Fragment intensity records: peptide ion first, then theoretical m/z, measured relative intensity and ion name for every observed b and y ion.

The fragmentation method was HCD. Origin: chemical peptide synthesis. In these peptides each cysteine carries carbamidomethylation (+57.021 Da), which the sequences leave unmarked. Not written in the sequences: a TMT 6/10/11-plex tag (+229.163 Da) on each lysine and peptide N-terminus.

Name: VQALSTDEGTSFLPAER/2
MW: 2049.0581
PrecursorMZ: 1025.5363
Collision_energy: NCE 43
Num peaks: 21
175.119 599 y1
304.162 50 y2
329.239 739 b1
457.297 999 b2
472.251 430 y4
528.334 569 b3
585.336 90 y5
641.418 330 b4
728.450 150 b5
732.404 50 y6
819.436 80 y7
829.498 50 b6
944.525 200 b7
977.505 210 y9
1073.568 80 b8
1106.548 320 y10
1130.589 50 b9
1221.575 50 y11
1322.622 50 y12
1409.654 40 y13
1522.738 30 y14

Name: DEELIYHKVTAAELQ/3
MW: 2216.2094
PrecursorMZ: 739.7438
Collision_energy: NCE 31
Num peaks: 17
147.076 999 y1
260.160 488 y2
345.197 70 b1
474.240 70 b2
565.290 151 b7^2+
603.282 163 b3
716.366 441 b4
743.919 430 b8^2+
793.453 244 b9^2+
829.450 418 b5
843.977 151 b10^2+
879.496 186 b11^2+
915.014 256 b12^2+
979.535 604 b13^2+
992.514 232 b6
1036.077 139 b14^2+
1088.651 70 y8

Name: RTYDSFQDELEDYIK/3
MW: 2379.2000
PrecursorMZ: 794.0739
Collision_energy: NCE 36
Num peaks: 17
193.639 20 b1^2+
244.163 50 b2^2+
325.695 30 b3^2+
376.276 999 y1
383.208 899 b4^2+
386.271 80 b1
426.724 180 b5^2+
487.319 20 b2
489.360 430 y2
500.258 100 b6^2+
564.288 230 b7^2+
621.801 939 b8^2+
650.382 60 b3
652.423 330 y3
686.323 190 b9^2+
765.409 320 b4
767.450 200 y4